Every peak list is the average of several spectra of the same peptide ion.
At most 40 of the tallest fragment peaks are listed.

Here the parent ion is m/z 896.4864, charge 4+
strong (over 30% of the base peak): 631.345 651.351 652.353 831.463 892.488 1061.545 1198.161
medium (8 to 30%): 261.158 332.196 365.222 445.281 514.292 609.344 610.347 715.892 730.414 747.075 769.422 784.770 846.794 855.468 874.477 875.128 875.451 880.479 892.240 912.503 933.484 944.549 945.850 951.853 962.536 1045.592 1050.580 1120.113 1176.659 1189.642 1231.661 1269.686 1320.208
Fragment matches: 831.463 -> y8; 631.345 -> y6; 1061.545 -> b10; 892.488 -> p-NH3++++ M+1; 1189.642 -> b11; 730.414 -> y7; 892.240 -> p-NH3++++; 880.479 -> b25+++; 1231.661 -> y12; 1120.113 -> b21++; 933.484 -> b9; 261.158 -> y2; 944.549 -> y9; 846.794 -> b24+++; 747.075 -> b21+++; 1045.592 -> y10; 784.770 -> b22+++; 1176.659 -> b22++; 445.281 -> y4; 332.196 -> y3; 514.292 -> y10-H2O++; 951.853 -> b27+++; 1269.686 -> b24++; 1320.208 -> b25++
Match: KGSSLQQGFQKPAQAVNRDVVIGETITVGELANK 0.90
Modifications: none; Chemical formula: C155H260N46O51; Bonds covered: 13 of 33; Protein: Translation initiation factor IF-2 (infB, P0A705); Stretches of unproven order: K1-F9, P12-V21, G23-E24, G29-E30, N33-K34

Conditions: The sample is from Escherichia coli. Fragmentation technique: HCD.